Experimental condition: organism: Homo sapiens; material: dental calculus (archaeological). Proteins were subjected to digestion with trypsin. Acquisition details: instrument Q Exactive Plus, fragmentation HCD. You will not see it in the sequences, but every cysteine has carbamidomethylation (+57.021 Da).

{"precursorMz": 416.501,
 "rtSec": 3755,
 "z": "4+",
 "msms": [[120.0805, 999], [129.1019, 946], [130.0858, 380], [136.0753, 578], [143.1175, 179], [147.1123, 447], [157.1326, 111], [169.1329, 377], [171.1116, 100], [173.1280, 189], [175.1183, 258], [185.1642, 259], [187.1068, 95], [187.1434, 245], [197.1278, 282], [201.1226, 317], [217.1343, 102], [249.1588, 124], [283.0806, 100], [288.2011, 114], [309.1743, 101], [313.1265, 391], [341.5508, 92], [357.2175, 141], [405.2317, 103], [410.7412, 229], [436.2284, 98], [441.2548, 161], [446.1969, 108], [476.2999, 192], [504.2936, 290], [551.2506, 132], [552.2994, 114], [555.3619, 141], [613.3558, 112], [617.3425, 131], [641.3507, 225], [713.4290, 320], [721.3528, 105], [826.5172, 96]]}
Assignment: RFTVHPVLPERIAK
Confidence: 90%
Other possibilities: none found
PTMs: none | Chemical formula: C77H127N23O18 | Bond coverage: 6 of 13 | Residues the ladder does not order: R1-T3, P6-V7, P9-A13
Marked peaks:
* 120.0805 = Imm-F
* 129.1019 = y1-H2O+
* 130.0858 = y1-NH3+
* 147.1123 = y1+
* 201.1226 = y2-NH3+
* 341.5508 = y9+++
* 357.2175 = y6++
* 405.2317 = b3+
* 476.2999 = a4+
* 504.2936 = b4+
* 613.3558 = a5+
* 641.3507 = b5+
* 713.4290 = y6+
* 826.5172 = y7+